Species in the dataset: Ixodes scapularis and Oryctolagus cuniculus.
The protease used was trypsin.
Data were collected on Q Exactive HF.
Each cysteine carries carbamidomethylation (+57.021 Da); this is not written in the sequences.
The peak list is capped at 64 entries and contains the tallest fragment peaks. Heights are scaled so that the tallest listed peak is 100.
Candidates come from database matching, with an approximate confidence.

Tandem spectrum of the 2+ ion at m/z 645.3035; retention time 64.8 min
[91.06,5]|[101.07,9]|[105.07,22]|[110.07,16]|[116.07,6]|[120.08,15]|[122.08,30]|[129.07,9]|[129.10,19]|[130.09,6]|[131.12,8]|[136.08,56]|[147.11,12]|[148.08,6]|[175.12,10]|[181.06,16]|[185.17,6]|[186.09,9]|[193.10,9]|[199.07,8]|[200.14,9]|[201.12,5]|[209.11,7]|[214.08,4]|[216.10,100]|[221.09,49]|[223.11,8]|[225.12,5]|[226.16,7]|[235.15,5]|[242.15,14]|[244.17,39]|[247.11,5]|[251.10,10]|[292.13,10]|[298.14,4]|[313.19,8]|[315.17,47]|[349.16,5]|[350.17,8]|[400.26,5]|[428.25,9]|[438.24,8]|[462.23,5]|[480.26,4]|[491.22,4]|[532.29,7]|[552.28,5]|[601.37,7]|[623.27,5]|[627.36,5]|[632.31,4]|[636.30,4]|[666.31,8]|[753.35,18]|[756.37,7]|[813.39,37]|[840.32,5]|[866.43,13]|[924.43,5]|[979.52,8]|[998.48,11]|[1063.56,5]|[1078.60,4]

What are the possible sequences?
YGAGQGGFNSGFK
Probability: 0.99
Close rivals: none found

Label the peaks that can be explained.
y1: 147.11
y4: 438.24
y5: 552.28
y7: 756.37
y8: 813.39
y10: 998.48
b2: 221.09
b3: 292.13
b4: 349.16
y1-H2O: 129.10
y1-NH3: 130.09
y9-NH3: 924.43
y9-H2O²⁺: 462.23
y10-NH3²⁺: 491.22
a2: 193.10
p-H2O²⁺: 636.30
int. GAG: 186.09
Q immonium: 101.07
F immonium: 120.08
Y immonium: 136.08

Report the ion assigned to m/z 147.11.
m/z 147.11 corresponds to y1, i.e. the last residue (K), charge 1+.

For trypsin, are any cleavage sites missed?
No.

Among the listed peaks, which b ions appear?
b2, b3 and b4.